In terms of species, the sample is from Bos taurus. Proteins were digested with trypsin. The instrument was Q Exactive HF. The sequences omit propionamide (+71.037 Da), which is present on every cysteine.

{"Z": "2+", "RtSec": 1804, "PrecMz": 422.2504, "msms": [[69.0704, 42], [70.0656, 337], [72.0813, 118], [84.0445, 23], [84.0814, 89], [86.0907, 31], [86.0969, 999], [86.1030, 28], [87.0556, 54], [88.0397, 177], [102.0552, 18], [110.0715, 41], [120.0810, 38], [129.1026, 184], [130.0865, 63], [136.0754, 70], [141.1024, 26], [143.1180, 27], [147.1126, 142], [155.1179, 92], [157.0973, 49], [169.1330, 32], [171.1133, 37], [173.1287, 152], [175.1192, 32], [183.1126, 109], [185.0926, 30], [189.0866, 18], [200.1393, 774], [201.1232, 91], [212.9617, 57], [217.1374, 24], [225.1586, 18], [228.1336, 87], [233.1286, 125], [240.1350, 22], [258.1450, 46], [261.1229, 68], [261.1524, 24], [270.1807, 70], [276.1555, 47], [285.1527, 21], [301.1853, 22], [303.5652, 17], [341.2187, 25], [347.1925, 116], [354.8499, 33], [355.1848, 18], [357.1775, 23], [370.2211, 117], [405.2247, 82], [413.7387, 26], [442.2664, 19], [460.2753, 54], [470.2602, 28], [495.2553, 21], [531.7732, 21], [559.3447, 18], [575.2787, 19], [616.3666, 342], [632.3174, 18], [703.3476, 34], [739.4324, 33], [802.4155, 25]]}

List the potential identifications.
* NIGVIAEK, 99%

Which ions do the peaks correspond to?
72.0813 is imm(V) | 84.0445 is imm(E-H2O) | 84.0814 is imm(K-NH3) | 86.0969 is imm(L/I) | 87.0556 is a1 | 102.0552 is imm(E) | 129.1026 is y1-H2O | 130.0865 is y1-NH3 | 143.1180 is internal IG-CO | 147.1126 is y1 | 157.0973 is internal GV | 171.1133 is internal IG | 200.1393 is a2 | 228.1336 is b2 | 258.1450 is y2-H2O | 270.1807 is internal IGV | 276.1555 is y2 | 285.1527 is b3 | 341.2187 is internal GVIA | 347.1925 is y3 | 413.7387 is precursor-NH3++ | 442.2664 is y4-H2O | 460.2753 is y4 | 559.3447 is y5 | 616.3666 is y6
Likely co-fragmented peptide: ISPYVAHSFNK, 3+, precursor 421.56. Ions: 201.1232 is b2 | 495.2553 is y4 | 632.3174 is y5 | 703.3476 is y6 | 802.4155 is y7